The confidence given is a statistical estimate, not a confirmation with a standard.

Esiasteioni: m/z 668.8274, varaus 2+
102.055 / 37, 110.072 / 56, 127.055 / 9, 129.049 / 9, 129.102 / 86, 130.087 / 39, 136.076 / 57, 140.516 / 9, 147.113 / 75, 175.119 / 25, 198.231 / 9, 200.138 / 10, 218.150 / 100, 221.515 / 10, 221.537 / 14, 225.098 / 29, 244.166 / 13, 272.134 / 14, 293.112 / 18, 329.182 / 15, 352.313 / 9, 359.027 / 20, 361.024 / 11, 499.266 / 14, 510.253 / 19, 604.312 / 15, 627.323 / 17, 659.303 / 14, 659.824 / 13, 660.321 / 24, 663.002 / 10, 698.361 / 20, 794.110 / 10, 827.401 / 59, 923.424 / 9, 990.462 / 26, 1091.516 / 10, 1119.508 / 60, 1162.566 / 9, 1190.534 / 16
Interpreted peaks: 102.055 immonium E; 129.102 y1-H2O; 130.087 y1-NH3; 136.076 immonium Y; 147.113 y1; 200.138 y2-H2O; 218.150 y2; 272.134 b2; 293.112 internal EY; 329.182 y3-H2O; 499.266 b4; 510.253 y4; 627.323 b5; 659.824 precursor-H2O++; 660.321 precursor-NH3++; 698.361 b6; 827.401 b7; 990.462 b8; 1091.516 a9; 1119.508 b9; 1190.534 b10
Peptide call: RDQVQAEYEAK (almost certain)
Chemical formula: C56H89N17O21; Mass error: -1.2 ppm; Share of listed intensity explained: 71%; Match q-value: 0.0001; Organism: Homo sapiens; Measured neutral mass: 1335.640 Da; Order not fixed by the main ion series: R1-D2, Q3-V4

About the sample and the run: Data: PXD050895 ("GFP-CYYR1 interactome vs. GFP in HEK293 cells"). Sample origin: Homo sapiens. Sample details: strain: HEK293; material: cell lysate; extract: GFP-Trap affinity pull-down. Protease for the digest: trypsin. MS2 spectra: HCD, acquired on Q Exactive HF-X.